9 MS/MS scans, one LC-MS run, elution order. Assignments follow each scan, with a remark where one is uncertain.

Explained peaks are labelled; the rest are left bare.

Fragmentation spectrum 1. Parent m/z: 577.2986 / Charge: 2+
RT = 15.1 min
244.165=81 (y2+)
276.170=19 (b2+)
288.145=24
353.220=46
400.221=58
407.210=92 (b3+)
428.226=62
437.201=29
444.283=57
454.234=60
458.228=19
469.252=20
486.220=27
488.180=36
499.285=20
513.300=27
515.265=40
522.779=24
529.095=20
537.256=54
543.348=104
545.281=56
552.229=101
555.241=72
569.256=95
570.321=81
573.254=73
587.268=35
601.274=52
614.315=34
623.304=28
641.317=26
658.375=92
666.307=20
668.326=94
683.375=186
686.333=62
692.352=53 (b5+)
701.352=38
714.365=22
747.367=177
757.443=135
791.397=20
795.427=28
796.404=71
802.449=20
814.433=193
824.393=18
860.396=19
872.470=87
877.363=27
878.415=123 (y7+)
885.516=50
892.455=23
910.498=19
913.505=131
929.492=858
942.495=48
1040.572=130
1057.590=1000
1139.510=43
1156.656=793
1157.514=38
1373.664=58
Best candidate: KFMERMSPK, probability 90%
Modified residues: none
Formula: C50H84N14O13S2
Calculated mass: 1152.5784 Da
Matched intensity: 6%
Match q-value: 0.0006
Organism: Homo sapiens

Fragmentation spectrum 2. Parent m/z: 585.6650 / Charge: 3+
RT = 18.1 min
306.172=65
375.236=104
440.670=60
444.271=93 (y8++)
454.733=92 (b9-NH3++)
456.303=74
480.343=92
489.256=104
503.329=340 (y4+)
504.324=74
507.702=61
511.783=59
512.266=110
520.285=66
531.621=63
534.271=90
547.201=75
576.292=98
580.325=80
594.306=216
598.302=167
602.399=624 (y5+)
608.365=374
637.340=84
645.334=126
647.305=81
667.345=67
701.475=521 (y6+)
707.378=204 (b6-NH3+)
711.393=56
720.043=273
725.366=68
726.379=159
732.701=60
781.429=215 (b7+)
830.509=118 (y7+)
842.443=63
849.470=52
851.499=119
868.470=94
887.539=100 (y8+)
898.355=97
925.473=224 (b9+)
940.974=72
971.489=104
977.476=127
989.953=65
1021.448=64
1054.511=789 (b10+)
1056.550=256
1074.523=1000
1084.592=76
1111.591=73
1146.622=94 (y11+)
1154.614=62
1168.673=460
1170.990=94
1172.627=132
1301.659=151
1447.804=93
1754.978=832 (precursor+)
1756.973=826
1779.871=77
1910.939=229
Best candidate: RIPIEDGSGEVVLSRK, probability 90%
Modified residues: none
Formula: C75H131N23O25
Calculated mass: 1753.9686 Da
Matched intensity: 36%
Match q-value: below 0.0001
Organism: Homo sapiens

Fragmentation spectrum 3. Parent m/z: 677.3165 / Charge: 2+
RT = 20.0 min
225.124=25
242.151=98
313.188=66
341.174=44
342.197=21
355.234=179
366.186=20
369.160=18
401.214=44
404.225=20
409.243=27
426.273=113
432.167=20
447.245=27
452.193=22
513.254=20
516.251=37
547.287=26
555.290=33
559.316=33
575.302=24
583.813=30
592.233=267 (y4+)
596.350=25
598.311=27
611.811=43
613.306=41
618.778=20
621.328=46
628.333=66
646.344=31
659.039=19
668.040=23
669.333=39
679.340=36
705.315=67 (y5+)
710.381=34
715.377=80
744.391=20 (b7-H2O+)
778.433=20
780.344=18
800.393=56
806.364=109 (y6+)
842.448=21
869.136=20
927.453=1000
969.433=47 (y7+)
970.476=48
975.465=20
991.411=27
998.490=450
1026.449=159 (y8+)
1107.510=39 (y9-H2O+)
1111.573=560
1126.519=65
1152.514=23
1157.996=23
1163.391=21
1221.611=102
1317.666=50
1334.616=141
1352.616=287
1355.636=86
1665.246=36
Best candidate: EVVGYTIPC(+57.02)C(+57.02)R, probability 90%
Modified residues: carbamidomethylation on C9 and carbamidomethylation on C10
Formula: C57H92N16O18S2
Calculated mass: 1352.6217 Da
Matched intensity: 13%
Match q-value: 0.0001
Organism: Homo sapiens
Apparently also in the isolation window: IQIAPDSGGLPER, 2+, precursor 676.86. Ions: b2+ 242.151 | b3+ 355.234 | y3+ 401.214 | b4+ 426.273 | y7+ 715.377 | y9+ 927.453 | y10+ 998.490 | y11+ 1111.573

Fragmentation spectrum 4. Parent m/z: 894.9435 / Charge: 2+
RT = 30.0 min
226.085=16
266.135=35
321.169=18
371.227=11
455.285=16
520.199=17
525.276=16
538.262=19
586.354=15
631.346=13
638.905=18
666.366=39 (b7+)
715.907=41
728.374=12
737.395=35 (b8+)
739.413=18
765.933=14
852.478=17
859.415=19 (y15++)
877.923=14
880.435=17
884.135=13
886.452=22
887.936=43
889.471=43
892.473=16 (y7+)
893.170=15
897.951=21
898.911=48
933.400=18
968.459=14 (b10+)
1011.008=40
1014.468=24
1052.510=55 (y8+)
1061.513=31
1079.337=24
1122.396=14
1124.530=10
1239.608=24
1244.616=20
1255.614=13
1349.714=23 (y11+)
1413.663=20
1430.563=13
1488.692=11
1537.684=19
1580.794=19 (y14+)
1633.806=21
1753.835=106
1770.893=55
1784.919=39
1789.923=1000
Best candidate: AHGSSILAC(+57.02)APLYSWR, probability 90%
Modified residues: carbamidomethylation on C9
Formula: C80H121N23O22S
Calculated mass: 1787.8777 Da
Matched intensity: 10%
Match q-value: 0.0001
Organism: Homo sapiens

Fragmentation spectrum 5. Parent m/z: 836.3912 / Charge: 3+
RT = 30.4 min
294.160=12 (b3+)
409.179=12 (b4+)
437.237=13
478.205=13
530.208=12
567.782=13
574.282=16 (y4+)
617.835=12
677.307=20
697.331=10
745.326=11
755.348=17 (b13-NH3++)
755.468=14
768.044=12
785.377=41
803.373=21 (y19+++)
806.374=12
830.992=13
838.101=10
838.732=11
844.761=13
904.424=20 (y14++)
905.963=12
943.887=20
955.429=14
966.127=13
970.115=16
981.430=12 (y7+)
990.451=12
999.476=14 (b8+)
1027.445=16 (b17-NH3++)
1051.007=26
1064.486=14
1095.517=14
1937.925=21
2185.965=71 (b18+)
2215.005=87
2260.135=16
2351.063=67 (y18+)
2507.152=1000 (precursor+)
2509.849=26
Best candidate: VGHDYQWIGLNDKMFEHDFR, probability 90%
Modified residues: none
Formula: C114H159N31O32S
Calculated mass: 2506.1488 Da
Matched intensity: 71%
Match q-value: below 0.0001
Organism: Homo sapiens

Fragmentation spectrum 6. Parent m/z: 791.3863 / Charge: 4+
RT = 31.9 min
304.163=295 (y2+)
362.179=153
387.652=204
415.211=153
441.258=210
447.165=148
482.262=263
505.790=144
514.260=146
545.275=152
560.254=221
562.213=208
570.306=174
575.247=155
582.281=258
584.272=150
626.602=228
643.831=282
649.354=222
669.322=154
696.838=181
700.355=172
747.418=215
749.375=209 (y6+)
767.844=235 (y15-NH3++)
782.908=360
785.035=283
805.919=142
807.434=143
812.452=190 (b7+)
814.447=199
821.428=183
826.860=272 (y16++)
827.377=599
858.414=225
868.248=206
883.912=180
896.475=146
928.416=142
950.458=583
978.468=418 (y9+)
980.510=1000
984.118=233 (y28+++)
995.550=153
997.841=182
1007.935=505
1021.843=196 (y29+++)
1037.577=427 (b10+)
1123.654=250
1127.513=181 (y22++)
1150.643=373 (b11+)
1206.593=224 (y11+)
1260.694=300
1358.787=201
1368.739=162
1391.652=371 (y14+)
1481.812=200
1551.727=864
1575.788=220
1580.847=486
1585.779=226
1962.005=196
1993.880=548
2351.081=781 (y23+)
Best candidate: VLEDNKLPGAIC(+57.02)SLTC(+57.02)GGADIGTAMAKDER, probability 90%
Modified residues: carbamidomethylation on C12 and carbamidomethylation on C16
Formula: C130H220N38O47S3
Calculated mass: 3161.5155 Da
Matched intensity: 25%
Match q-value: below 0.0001
Organism: Homo sapiens

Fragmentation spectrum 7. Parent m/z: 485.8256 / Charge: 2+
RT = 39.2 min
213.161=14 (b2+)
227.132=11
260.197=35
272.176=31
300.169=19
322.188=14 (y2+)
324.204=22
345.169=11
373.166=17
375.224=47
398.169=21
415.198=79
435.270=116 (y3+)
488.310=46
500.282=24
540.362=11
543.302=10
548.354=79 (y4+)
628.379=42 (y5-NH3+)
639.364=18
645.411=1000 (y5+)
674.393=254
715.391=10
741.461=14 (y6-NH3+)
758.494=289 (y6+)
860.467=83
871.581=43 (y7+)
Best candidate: VLLPLIFR, probability 99%
Modified residues: none
Formula: C49H83N11O9
Calculated mass: 969.6375 Da
Matched intensity: 68%
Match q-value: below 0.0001
Organism: Homo sapiens

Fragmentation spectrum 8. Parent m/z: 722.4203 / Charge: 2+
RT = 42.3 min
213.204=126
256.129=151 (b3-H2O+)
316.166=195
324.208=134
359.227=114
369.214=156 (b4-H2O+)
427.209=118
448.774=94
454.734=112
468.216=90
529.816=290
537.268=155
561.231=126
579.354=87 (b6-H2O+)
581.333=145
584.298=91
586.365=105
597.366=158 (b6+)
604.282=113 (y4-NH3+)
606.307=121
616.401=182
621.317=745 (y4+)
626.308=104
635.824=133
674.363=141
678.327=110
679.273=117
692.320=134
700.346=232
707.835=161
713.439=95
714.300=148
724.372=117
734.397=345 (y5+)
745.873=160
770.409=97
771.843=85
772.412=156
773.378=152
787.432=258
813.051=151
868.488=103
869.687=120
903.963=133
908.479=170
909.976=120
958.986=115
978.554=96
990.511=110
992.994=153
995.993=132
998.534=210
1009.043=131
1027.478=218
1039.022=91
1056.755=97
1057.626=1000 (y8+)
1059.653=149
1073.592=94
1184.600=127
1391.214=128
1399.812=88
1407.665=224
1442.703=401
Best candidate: VSSLPLLLPYWR, probability 90%
Modified residues: none
Formula: C71H110N16O16
Calculated mass: 1442.8286 Da
Matched intensity: 26%
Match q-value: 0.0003
Organism: Homo sapiens

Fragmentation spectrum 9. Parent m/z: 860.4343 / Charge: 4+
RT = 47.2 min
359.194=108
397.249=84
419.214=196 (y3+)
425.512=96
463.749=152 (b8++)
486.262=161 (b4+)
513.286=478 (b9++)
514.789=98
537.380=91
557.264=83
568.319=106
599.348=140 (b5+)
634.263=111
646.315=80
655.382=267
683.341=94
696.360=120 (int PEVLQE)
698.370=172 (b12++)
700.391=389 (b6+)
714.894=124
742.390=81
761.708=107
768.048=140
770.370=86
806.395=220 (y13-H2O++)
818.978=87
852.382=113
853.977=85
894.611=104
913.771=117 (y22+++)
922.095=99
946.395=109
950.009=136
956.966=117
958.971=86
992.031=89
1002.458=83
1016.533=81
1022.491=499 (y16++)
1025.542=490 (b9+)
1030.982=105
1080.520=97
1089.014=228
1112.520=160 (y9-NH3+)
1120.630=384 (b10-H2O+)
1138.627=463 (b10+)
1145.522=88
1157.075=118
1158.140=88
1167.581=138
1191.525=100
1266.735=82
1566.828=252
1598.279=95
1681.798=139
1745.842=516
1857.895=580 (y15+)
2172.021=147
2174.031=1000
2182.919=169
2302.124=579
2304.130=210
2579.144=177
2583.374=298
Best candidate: VEKELTPEVLQEWLDELEEMMLVVHM(+15.99)PR, probability 55% or VEKELTPEVLQEWLDELEEMM(+15.99)LVVHMPR, probability 15% or VEKELTPEVLQEWLDELEEM(+15.99)MLVVHMPR, probability 15%
Organism: Homo sapiens

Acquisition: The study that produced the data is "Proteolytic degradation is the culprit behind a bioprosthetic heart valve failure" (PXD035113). The material is from Homo sapiens. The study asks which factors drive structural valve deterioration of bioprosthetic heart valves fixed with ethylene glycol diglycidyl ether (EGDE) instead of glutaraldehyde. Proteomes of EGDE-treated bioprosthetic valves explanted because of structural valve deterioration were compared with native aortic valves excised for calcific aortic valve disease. Proteins were subjected to digestion with trypsin. MS instrument: maXis.